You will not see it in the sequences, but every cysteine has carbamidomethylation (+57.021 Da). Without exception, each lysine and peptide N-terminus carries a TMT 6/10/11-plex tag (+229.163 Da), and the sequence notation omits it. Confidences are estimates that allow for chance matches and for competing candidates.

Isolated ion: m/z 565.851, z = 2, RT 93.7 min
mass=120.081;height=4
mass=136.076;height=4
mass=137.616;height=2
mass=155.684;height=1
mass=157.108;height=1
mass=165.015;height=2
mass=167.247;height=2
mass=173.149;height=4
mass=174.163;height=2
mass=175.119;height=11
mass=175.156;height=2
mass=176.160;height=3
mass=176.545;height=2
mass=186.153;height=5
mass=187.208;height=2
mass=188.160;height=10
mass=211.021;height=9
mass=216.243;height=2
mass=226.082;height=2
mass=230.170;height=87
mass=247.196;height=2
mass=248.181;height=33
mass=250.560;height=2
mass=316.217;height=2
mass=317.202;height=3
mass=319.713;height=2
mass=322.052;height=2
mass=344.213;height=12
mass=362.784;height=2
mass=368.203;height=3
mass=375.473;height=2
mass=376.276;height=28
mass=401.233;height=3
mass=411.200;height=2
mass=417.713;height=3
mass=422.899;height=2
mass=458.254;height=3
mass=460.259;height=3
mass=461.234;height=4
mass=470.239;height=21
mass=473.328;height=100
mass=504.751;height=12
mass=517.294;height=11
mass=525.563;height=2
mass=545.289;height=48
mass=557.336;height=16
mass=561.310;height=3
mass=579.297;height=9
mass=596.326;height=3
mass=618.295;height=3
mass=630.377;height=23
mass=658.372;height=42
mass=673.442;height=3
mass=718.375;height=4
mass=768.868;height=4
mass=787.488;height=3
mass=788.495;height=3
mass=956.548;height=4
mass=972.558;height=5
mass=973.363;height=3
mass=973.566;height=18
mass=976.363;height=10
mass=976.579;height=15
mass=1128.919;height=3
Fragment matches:
- y1, 376.276
- y2, 473.328
- y4, 673.442
- y6, 787.488
- b1, 344.213
- b2, 401.233
- b3, 458.254
- b4, 545.289
- b5, 658.372
- a1, 316.217
- a4, 517.294
- a5, 630.377
- p-NH3^2, 557.336
- cleaved tag, 230.170
First choice: NGGSIPK, 98%
Modifications: only the fixed ones | Theoretical neutral mass: 1129.6861 Da | Backbone bonds with an ion: 6 of 6 | Protein: CGG triplet repeat-binding protein 1 (CGGBP1, Q9UFW8) | Residues: 136-142 | Species: Homo sapiens | Measured neutral mass: 1129.687 Da

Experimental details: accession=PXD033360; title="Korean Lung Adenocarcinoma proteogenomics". The sample derives from Homo sapiens. Cryo-pulverized tissue lysed in 8 M urea, reduced, alkylated, LysC/trypsin digested, TMT 10-plex labelled, high-pH reversed-phase fractionated (24 fractions), nanoLC C18 50 cm, 180 min gradient, Q Exactive DDA HCD. Proteolytic enzyme: trypsin. Setup: Q Exactive, HCD.